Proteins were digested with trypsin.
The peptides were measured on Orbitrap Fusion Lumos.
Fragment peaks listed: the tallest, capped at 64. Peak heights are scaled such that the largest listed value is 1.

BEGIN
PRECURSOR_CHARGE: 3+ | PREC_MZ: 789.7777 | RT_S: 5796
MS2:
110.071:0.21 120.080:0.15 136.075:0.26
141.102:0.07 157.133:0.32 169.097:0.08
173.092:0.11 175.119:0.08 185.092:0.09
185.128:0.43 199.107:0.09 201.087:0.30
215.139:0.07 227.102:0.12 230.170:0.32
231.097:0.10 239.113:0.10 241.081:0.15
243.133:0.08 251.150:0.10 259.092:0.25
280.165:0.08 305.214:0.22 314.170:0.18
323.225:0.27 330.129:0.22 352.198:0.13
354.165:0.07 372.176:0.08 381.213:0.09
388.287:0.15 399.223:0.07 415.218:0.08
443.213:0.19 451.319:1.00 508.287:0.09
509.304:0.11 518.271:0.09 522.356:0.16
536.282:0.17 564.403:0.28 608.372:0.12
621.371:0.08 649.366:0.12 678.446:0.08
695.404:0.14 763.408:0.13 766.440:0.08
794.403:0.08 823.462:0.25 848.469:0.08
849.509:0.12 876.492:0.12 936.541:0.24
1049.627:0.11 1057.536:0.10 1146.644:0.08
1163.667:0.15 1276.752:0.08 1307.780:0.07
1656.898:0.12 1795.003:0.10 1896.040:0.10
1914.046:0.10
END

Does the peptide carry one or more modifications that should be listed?
Yes, it is modified: a TMTpro tag on K19.

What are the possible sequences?
* LAEELPSLTHLNLSGNNLK(+304.21), 99%

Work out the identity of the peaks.
mz,ion
451.319,y1
564.403,y2
678.446,y3
849.509,y5
936.541,y6
1049.627,y7
1163.667,y8
1276.752,y9
185.128,b2
314.170,b3
443.213,b4
1146.644,y8-NH3
1795.003,y14-NH3
157.133,a2
415.218,a4
330.129,internal AEE
352.198,internal LTH
354.165,internal EEL-H2O
372.176,internal EEL
399.223,internal PSLT
536.282,internal PSLTH
649.366,internal PSLTHL
110.071,imm(H)
305.214,intact tag

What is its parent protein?
Acidic leucine-rich nuclear phosphoprotein 32 family member B (Anp32b, Q9EST5), residues 83 to 101.